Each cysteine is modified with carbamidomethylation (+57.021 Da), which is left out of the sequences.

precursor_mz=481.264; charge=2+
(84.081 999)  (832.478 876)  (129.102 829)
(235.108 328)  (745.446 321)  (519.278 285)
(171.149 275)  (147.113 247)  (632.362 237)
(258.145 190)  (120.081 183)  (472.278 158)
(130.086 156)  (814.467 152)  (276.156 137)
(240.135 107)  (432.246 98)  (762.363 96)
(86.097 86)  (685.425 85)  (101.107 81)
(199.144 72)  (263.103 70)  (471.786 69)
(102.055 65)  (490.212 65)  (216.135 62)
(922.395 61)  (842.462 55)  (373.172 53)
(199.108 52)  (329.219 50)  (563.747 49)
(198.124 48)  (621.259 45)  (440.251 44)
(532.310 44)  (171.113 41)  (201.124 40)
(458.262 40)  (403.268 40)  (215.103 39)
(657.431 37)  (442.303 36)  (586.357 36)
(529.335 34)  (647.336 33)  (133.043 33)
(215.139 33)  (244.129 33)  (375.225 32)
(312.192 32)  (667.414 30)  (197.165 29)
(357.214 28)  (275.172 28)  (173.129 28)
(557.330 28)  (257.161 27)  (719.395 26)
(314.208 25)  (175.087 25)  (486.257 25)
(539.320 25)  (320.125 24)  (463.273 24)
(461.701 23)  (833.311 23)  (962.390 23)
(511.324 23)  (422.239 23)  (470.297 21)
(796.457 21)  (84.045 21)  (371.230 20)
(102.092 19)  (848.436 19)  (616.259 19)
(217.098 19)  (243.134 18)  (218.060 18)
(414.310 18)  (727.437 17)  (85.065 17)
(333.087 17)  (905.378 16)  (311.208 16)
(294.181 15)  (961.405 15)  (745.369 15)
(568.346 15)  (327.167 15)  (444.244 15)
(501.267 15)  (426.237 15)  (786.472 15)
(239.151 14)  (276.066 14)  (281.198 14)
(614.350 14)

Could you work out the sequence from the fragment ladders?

In neutral form, the 2+ precursor at m/z 481.264 has a mass of 960.513 Da.

y fragments, read from the C-terminus, starting with one water and one proton (19.018):
y1 147.113: +128.095 = K
y2 276.156: +129.043 = E
y3 375.225: +99.069 = V
y 832.478: +457.253 = an unresolved gap
Going from the last y ion to the whole peptide (MH+): 129.04 = perhaps E

Reading from the N-terminal end, the b series starts at a proton (1.007):
b2 258.145: +257.138 = maybe E + K, or R + T; order not shown
b3 371.230: +113.085 = L/I
b4 486.257: +115.027 = D

b 258.145 plus y 832.478 differs from the neutral mass plus two protons by 128.09 = K
b 486.257 plus y 375.225 differs from the neutral mass plus two protons by 101.05 = T

The steps fix [129.04 Da]KLDTVEK, where a mass stands for residues that they leave open. Read L as L or I.

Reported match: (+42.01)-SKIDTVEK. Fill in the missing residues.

129.04 Da is (+42.01)-S, whose residues add up to 129.043.
Whole peptide: calculated 960.513 Da, measured 960.513.

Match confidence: 99%
Peak identities:
84.045	imm E-18
84.081	imm K-17
86.097	imm L/I
101.107	imm K
102.055	a1
129.102	y1-18
130.086	y1-17
147.113	y1
240.135	b2-18
258.145	b2
276.156	y2
357.214	y3-18
371.230	b3
375.225	y3
458.262	y4-18
486.257	b4
814.467	y7-18
832.478	y7